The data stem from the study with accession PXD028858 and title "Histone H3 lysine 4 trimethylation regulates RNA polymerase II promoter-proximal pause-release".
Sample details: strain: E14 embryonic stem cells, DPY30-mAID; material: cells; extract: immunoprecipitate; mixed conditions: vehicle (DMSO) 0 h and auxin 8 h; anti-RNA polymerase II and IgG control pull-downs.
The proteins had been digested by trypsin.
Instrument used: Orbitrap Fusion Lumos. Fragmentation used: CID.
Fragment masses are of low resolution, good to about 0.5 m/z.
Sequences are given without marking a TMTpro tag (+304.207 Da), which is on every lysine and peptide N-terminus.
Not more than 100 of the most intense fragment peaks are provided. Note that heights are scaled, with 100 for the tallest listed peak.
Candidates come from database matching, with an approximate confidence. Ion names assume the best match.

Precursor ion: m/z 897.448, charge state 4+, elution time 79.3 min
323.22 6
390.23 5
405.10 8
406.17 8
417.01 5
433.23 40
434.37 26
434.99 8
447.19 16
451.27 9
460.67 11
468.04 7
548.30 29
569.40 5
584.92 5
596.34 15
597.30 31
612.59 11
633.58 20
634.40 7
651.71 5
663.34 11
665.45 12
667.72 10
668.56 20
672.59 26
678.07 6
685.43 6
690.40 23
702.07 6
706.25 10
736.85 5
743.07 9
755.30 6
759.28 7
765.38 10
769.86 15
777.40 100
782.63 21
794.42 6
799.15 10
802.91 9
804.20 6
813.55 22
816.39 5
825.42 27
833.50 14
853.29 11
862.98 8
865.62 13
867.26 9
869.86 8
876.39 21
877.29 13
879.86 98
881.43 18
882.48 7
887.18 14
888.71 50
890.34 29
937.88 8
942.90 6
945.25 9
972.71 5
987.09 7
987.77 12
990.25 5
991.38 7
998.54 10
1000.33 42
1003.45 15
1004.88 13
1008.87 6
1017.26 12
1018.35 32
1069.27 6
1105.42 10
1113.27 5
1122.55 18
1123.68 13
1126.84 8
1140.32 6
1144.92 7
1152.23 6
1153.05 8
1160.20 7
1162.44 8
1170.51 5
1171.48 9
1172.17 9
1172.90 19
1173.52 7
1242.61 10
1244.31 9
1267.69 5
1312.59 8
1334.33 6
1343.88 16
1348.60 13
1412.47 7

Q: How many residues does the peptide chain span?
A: Its length is 28 residues.

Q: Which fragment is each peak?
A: y1-H2O = 433.23, y1 = 451.27, y2 = 548.30, b2 = 569.40, y12++ = 769.86, b4-NH3 = 777.40, b4 = 794.42, y13++ = 813.55, y5 = 833.50, b5 = 881.43, b5 isotope = 882.48, y16++ = 987.09, y19++ = 1122.55, y8 = 1170.51, y20++ = 1172.90, b8 = 1242.61, y9 = 1267.69, b22++ = 1334.33

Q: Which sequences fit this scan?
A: YTPQSPTYTPSSPSYSPSSPSYSPTSPK [firm, 99%]

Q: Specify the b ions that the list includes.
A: b2, b4, b5, b8 and b22.

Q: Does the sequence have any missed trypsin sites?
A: No missed cleavages.

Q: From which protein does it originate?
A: DNA-directed RNA polymerase II subunit RPB1 (Polr2a, P08775), residues 1811 to 1838.